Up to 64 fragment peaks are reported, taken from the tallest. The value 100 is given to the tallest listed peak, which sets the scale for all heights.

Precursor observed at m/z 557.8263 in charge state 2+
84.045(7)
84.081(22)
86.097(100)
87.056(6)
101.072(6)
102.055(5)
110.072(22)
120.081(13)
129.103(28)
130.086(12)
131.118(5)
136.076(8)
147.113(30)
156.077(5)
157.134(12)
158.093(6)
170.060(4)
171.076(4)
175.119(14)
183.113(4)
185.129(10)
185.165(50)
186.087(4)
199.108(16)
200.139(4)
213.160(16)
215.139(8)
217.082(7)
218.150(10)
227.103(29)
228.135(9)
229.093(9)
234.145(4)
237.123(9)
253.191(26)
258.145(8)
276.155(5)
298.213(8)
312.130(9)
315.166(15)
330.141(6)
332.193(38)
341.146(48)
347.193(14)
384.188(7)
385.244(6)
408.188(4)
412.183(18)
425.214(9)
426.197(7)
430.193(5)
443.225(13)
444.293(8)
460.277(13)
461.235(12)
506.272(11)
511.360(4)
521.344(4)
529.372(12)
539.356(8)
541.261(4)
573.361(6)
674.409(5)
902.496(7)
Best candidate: VLNNTLLAEK
P(correct): 0.99
Chemical formula: C49H87N13O16
Calculated monoisotopic mass: 1113.6394 Da
Precursor error: -1.2 ppm
Explained intensity: 44%
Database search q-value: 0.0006
Neutral mass: 1113.638 Da
Specificity: one end was not made by the enzyme
Stretches of unproven order: V1-L2
Peak annotations: {"84.045": "Imm-E-H2O", "84.081": "Imm-K-NH3", "86.097": "Imm-L/I", "87.056": "Imm-N", "102.055": "Imm-E", "129.103": "y1-H2O", "130.086": "y1-NH3", "147.113": "y1", "185.165": "a2", "213.160": "b2", "258.145": "y2-H2O", "276.155": "y2", "298.213": "int(LLA)", "312.130": "int(NNT-H2O)", "330.141": "int(NNT)", "347.193": "y3", "443.225": "int(LNNT)", "460.277": "y4", "573.361": "y5", "674.409": "y6", "902.496": "y8"}

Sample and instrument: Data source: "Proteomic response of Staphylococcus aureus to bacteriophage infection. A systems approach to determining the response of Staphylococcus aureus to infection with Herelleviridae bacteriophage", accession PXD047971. Organism of origin: Staphylococcus aureus. Sample conditions: strain: SA191REV (sequence type 239); material: cells; medium: LB. Digest: trypsin. Instrument: Q Exactive HF.